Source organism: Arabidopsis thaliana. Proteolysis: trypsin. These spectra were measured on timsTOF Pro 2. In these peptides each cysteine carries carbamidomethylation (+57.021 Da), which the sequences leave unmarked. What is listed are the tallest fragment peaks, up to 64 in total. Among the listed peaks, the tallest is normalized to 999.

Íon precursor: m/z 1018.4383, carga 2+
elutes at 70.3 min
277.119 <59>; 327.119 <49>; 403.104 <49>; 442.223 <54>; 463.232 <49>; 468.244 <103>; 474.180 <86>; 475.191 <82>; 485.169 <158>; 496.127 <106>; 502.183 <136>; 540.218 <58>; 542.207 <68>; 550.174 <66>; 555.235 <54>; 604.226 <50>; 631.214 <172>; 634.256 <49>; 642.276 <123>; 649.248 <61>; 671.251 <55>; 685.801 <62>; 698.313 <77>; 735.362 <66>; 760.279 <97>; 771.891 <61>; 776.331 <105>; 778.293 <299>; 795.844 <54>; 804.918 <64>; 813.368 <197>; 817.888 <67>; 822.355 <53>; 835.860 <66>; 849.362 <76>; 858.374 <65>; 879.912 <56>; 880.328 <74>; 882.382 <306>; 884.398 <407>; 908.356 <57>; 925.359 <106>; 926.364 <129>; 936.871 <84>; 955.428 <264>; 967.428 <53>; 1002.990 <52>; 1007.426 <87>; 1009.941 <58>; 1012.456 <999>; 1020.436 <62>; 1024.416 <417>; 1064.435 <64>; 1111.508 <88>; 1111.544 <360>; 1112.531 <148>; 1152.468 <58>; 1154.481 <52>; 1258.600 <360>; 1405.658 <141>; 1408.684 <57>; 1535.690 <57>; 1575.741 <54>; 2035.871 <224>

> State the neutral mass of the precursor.
Evaluating 2 × (m/z − 1.00728) gives 2034.862 Da.

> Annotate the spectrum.
y(4) at 468.244 | y(7) +SEE at 813.368 | y(8) +A at 884.398 | y(9) +A at 955.428 | y(10) +G at 1012.456 | y(11) +V at 1111.544 | y(12) +F at 1258.600 | y(13) +F at 1405.658 | b(4) at 403.104 | b(5) +V at 502.183 | b(6) +E at 631.214 | b(7) +F at 778.293 | b(8) +F at 925.359 | b(9) +V at 1024.416 | b(11) +GA at 1152.468 | b(7)-H2O at 760.279 | a(5) at 474.180 | precursor-NH3²⁺ at 1009.941 | precursor at 2035.871 | internal-EF at 277.119

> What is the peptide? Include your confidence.
DGDDVEFFVGAASEEFSSK
Confidence: 0.99
Next best: none found